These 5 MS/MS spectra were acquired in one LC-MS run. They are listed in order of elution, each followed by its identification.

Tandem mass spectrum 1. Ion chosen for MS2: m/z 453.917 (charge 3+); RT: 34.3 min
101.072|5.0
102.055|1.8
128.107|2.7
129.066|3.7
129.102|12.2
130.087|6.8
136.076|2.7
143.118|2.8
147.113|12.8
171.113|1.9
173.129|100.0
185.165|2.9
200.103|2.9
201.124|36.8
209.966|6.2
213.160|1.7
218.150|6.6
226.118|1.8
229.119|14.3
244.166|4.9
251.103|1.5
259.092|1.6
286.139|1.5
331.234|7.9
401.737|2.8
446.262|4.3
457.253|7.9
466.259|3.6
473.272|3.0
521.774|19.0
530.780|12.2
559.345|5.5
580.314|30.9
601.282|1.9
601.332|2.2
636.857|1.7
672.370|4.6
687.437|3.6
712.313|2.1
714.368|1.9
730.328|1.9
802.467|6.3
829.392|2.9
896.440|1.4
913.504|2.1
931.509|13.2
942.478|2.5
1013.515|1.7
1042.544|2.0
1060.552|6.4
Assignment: SLVEEDKLDLAK, 0.99
Elemental formula: C59H102N14O22
Peak labels:
- 102.06: immonium E
- 129.10: y1-H2O
- 130.09: y1-NH3
- 147.11: y1
- 173.13: a2
- 185.17: int. LV-CO
- 201.12: b2
- 213.16: int. LV
- 218.15: y2
- 229.12: int. VE
- 259.09: int. EE
- 331.23: y3
- 401.74: y7^2
- 446.26: y4
- 457.25: y8-H2O^2
- 466.26: y8^2
- 521.77: y9-H2O^2
- 530.78: y9^2
- 559.35: y5
- 580.31: y10^2
- 636.86: y11^2
- 687.44: y6
- 802.47: y7
- 913.50: y8-H2O
- 931.51: y8
- 1042.54: y9-H2O
- 1060.55: y9

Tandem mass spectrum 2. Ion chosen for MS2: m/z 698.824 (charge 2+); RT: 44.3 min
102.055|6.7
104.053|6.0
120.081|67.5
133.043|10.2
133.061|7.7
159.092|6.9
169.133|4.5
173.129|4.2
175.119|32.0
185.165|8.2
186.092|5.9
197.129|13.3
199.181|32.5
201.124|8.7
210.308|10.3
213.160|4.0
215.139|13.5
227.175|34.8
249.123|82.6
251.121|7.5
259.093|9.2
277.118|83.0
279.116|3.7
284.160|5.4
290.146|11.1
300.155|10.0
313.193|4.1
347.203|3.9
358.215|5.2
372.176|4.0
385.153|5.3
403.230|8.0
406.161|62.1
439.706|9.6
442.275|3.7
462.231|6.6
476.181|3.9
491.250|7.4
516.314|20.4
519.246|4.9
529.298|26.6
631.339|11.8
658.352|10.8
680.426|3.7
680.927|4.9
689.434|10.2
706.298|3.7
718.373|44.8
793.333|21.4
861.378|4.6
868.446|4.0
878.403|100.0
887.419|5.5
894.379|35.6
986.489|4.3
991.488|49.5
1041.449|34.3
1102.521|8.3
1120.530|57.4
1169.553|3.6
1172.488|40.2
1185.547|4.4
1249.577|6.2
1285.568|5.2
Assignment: FEEIC[Carbamidomethyl]SDLIDR, 0.99
Elemental formula: C59H93N15O22S
Peak labels:
- 102.06: immonium E
- 120.08: immonium F
- 133.04: immonium C(cam)
- 175.12: y1
- 199.18: int. LI-CO
- 227.18: int. LI
- 249.12: a2
- 259.09: int. EE
- 277.12: b2
- 290.15: y2
- 372.18: int. EEI
- 403.23: y3
- 406.16: b3
- 439.71: y7^2
- 476.18: int. IC[Carbamidomethyl]SD
- 491.25: a4
- 516.31: y4
- 519.25: b4
- 631.34: y5
- 718.37: y6
- 861.38: y7-NH3
- 878.40: y7
- 991.49: y8
- 1102.52: y9-H2O
- 1120.53: y9
- 1249.58: y10

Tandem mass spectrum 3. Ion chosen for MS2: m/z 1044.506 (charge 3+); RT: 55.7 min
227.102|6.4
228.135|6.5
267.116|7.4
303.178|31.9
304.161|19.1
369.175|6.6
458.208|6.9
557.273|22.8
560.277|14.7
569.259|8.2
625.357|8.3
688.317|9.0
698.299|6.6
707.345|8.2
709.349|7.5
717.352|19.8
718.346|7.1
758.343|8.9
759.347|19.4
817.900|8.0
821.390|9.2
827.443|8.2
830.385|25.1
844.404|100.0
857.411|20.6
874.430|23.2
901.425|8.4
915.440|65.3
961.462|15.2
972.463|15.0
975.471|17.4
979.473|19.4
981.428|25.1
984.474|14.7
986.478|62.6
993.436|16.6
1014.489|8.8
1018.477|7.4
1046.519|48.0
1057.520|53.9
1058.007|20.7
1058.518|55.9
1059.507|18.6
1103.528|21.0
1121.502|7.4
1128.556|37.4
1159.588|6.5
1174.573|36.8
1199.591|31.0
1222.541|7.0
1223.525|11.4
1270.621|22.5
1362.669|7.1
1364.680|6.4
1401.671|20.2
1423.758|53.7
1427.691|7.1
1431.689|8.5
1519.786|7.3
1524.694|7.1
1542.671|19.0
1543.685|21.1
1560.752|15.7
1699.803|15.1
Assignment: QIEEAFGVSAAAPVGGM[Oxidation]VMAAAAAAPAEAAEEK, 0.85; or QIEEAFGVSAAAPVGGMVM[Oxidation]AAAAAAPAEAAEEK, 0.05
These differ only in where the modification sits.
Elemental formula: C134H215N35O47S2
Peak labels (top candidate):
- 369.18: int. APAE
- 458.21: int. PVGGM[Oxidation]
- 557.27: int. PVGGM[Oxidation]V
- 569.26: int. PAEAAE
- 718.35: b6
- 758.34: b7-NH3
- 844.40: y8
- 857.41: b8-NH3
- 874.43: b8
- 915.44: y9
- 961.46: b9
- 979.47: y21^2
- 986.48: y10
- 1014.49: b10-H2O
- 1057.52: y11
- 1058.52: y11 iso1
- 1103.53: b11
- 1128.56: y12
- 1174.57: b12
- 1199.59: y13
- 1270.62: y14
- 1401.67: y15

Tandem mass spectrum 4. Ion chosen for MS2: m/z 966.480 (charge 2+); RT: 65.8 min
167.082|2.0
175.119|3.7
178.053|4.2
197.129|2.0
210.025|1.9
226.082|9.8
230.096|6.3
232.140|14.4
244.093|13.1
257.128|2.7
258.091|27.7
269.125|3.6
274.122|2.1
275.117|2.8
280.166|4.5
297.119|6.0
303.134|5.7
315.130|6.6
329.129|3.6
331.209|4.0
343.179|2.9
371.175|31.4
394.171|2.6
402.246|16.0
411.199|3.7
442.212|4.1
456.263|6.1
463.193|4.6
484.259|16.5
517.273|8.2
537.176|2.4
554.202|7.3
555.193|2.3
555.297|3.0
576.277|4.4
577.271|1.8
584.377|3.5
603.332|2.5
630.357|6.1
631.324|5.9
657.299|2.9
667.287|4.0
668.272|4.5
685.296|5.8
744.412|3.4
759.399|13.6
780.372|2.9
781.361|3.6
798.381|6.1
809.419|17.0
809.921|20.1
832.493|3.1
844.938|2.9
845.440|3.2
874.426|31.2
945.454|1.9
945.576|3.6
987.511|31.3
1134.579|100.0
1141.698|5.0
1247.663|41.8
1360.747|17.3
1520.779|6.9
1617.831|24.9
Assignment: ENAPC[Carbamidomethyl]LIFIDEIDAVGR, 0.99
Elemental formula: C84H134N22O28S
Peak labels:
- 175.12: y1
- 226.08: b2-H2O
- 230.10: int. PC[Carbamidomethyl]-CO
- 232.14: y2
- 244.09: b2
- 258.09: int. PC[Carbamidomethyl]
- 274.12: int. C[Carbamidomethyl]L
- 297.12: b3-H2O
- 315.13: b3
- 329.13: int. APC[Carbamidomethyl]
- 331.21: y3
- 371.18: int. PC[Carbamidomethyl]L
- 394.17: b4-H2O
- 402.25: y4
- 442.21: int. APC[Carbamidomethyl]L
- 484.26: int. PC[Carbamidomethyl]LI
- 517.27: y5
- 554.20: b5-H2O
- 630.36: y6
- 631.32: int. PC[Carbamidomethyl]LIF
- 657.30: a6
- 667.29: b6-H2O
- 668.27: b6-NH3
- 685.30: b6
- 744.41: int. PC[Carbamidomethyl]LIFI
- 759.40: y7
- 780.37: b7-H2O
- 781.36: b7-NH3
- 798.38: b7
- 809.42: y14^2
- 809.92: y14^2 iso1
- 844.94: y15^2
- 845.44: y15^2 iso1
- 874.43: y8
- 945.45: b8
- 987.51: y9
- 1134.58: y10
- 1247.66: y11
- 1360.75: y12
- 1520.78: y13
- 1617.83: y14

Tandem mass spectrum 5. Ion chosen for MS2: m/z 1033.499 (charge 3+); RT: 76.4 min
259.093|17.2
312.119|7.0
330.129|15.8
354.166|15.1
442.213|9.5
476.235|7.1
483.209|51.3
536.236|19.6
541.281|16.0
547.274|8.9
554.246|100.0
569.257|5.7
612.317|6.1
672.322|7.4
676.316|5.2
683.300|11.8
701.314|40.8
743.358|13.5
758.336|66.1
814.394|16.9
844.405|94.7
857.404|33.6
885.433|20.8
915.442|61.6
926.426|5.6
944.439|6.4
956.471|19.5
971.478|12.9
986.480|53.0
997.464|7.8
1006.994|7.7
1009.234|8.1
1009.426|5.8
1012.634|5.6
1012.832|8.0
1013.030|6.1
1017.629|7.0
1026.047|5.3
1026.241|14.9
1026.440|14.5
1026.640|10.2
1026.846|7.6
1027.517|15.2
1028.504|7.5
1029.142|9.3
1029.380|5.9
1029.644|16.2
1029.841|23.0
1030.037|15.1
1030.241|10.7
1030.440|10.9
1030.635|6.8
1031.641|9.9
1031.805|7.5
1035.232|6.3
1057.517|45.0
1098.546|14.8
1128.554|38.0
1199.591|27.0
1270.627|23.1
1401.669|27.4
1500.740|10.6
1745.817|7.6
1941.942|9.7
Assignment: [Gln->pyro-Glu]-QIEEAFGVSAAAPVGGMVMAAAAAAPAEAAEEK, 0.99
Elemental formula: C134H212N34O46S2
Peak labels:
- 259.09: int. EE
- 312.12: int. EEA-H2O
- 330.13: int. EEA
- 354.17: b3
- 442.21: int. PVGGM
- 476.24: y4
- 483.21: b4
- 536.24: b5-H2O
- 541.28: int. PVGGMV
- 547.27: y5
- 554.25: b5
- 569.26: int. PAEAAE
- 676.32: y6
- 683.30: b6-H2O
- 701.31: b6
- 758.34: b7
- 844.41: y8
- 857.40: b8
- 915.44: y9
- 926.43: b9-H2O
- 944.44: b9
- 971.48: y21^2
- 986.48: y10
- 997.46: b10-H2O
- 1006.99: y22^2
- 1057.52: y11
- 1128.55: y12
- 1199.59: y13
- 1270.63: y14
- 1401.67: y15
- 1500.74: y16
- 1745.82: y19
- 1941.94: y21

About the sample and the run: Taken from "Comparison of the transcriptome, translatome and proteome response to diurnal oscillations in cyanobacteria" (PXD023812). The sample derives from Synechocystis sp. PCC 6803 substr. GT-I. Sample conditions: strain: PCC 6803 substrain GT-I; material: cells; medium: BG-11; setting: turbidostat photobioreactor, artificial day-night light regime, 7% CO2. Digest: trypsin. MS2 spectra: HCD, acquired on Q Exactive HF.